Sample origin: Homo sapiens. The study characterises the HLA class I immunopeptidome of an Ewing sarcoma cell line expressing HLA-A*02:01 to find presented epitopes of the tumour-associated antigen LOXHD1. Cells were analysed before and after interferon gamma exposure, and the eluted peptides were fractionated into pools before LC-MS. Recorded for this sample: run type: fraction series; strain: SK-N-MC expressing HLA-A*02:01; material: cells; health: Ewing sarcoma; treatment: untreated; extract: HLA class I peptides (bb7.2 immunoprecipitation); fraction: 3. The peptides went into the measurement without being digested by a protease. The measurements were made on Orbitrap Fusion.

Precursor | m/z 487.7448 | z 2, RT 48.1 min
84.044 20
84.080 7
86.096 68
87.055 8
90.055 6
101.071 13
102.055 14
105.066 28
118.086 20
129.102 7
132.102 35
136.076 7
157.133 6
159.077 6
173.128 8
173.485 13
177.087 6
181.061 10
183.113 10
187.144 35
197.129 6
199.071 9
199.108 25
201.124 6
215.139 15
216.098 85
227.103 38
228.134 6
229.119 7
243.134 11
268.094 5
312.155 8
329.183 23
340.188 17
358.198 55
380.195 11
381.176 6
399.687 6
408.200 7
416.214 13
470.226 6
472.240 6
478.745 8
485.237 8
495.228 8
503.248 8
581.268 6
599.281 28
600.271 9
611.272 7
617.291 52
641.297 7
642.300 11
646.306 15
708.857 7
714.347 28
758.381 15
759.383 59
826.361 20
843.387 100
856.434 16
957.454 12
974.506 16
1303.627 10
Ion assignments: 843.387 is b8, 216.098 is b2, 86.096 is Imm-L/I, 759.383 is y7, 358.198 is y3, 617.291 is b6, 227.103 is int PE, 132.102 is y1, 714.347 is b7, 599.281 is b6-H2O, 199.108 is int PE-CO, 329.183 is b3, 84.044 is Imm-E-H2O, 826.361 is b8-NH3, 340.188 is y3-H2O, 646.306 is y6, 102.055 is Imm-E, 101.071 is Imm-Q, 416.214 is b4, 243.134 is y2-H2O, 183.113 is int IS-H2O, 199.071 is b2-NH3, 503.248 is b5, 312.155 is b3-NH3, 485.237 is b5-H2O, 87.055 is Imm-N, 173.128 is int IS-CO, 472.240 is y4, 201.124 is int IS
Likeliest peptide: SQISSNPEL
Certainty: 0.99
Other possibilities: -
Modified residues: none
Formula: C40H67N11O17
Calculated mass: 973.4716 Da
Mass error: +3.5 ppm
Share of listed intensity explained: 69%
Cleavages seen: 7 of 8
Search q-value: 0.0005
Precursor neutral mass: 973.475 Da
Order not shown by the fragments: S1-Q2